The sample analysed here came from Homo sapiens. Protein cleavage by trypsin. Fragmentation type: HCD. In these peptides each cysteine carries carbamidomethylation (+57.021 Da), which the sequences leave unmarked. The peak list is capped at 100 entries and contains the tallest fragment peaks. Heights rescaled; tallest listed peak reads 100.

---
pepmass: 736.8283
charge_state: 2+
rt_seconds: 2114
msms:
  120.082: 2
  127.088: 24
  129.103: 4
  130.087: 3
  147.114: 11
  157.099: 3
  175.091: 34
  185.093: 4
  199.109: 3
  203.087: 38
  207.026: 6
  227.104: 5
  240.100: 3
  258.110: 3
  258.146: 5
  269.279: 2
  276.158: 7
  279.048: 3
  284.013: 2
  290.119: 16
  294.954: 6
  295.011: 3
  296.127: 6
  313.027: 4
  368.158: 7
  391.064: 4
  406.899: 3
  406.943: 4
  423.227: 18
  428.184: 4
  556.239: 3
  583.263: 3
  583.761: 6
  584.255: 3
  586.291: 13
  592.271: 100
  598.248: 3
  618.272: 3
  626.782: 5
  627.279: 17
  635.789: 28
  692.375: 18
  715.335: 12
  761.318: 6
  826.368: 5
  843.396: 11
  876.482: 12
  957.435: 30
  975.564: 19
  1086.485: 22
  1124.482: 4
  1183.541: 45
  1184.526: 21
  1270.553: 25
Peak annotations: y1 +K (147.114), y2 +E (276.158), y3 +F (423.227), y4 +Y (586.291), y5 +E (715.335), y6 +Q (843.396), y7 +N (957.435), y8 +E (1086.485), y9 +P (1183.541), y9 2+ (592.271), y10 2+ +S (635.789), b2 +AM (203.087), b3 +S (290.119), y1-H2O (129.103), y1-NH3 (130.087), y2-H2O (258.146), y6-NH3 (826.368), y9-H2O 2+ (583.263), y9-NH3 2+ (583.761), y10-H2O 2+ (626.782), y10-NH3 2+ (627.279), a2 (175.091), internal SP-CO (157.099), internal SP (185.093), internal PE-CO (199.109), internal PE (227.104), internal QE-H2O (240.100), internal QE (258.110), internal SPEN (428.184), internal PENQE (598.248), internal PENQEY (761.318), immonium F (120.082)
Top candidate: AMSPENQEYFEK - 99%
Calculated monoisotopic mass: 1471.6289 Da | Intensity explained: 72% | Residues whose order the peaks leave open: A1-M2